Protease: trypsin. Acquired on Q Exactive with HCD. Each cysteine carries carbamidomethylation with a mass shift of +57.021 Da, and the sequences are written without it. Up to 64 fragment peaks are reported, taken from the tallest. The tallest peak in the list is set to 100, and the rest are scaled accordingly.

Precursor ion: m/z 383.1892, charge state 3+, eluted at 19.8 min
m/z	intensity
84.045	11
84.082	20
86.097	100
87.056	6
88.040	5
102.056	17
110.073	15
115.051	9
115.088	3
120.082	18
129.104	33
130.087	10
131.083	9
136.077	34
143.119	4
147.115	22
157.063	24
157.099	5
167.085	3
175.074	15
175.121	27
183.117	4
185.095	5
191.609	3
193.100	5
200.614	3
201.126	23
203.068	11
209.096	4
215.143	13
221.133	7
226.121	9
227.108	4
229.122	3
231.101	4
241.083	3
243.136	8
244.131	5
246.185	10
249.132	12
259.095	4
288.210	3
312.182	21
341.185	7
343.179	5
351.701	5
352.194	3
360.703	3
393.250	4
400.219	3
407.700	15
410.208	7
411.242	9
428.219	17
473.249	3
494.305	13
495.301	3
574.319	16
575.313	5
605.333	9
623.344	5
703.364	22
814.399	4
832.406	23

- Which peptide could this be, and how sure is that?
  SDIEEYVHR
Probability: 99%

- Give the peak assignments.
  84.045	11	immonium E-H2O
84.082	20	?
86.097	100	immonium L/I
87.056	6	?
88.040	5	immonium D
102.056	17	immonium E
110.073	15	immonium H
115.051	9	?
115.088	3	?
120.082	18	?
129.104	33	?
130.087	10	?
131.083	9	?
136.077	34	immonium Y
143.119	4	?
147.115	22	?
157.063	24	?
157.099	5	?
167.085	3	?
175.074	15	a2
175.121	27	y1
183.117	4	?
185.095	5	?
191.609	3	?
193.100	5	?
200.614	3	?
201.126	23	int(DI-CO)
203.068	11	b2
209.096	4	?
215.143	13	int(IE-CO)
221.133	7	?
226.121	9	?
227.108	4	?
229.122	3	int(DI)
231.101	4	int(EE-CO)
241.083	3	int(EE-H2O)
243.136	8	int(IE)
244.131	5	?
246.185	10	?
249.132	12	?
259.095	4	int(EE)
288.210	3	?
312.182	21	y2
341.185	7	?
343.179	5	y5-H2O++
351.701	5	?
352.194	3	?
360.703	3	?
393.250	4	?
400.219	3	?
407.700	15	y6-H2O++
410.208	7	?
411.242	9	?
428.219	17	?
473.249	3	y7++
494.305	13	?
495.301	3	?
574.319	16	y4
575.313	5	?
605.333	9	?
623.344	5	?
703.364	22	y5
814.399	4	y6-H2O
832.406	23	y6

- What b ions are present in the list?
  b2.

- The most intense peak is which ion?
  m/z 86.097 corresponds to immonium L/I, i.e. the immonium ion of leucine or isoleucine.

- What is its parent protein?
  ATP-dependent RNA helicase DDX3X (DDX3X, O00571), residues 520 to 528; the same sequence is also encoded elsewhere (other genes: 1).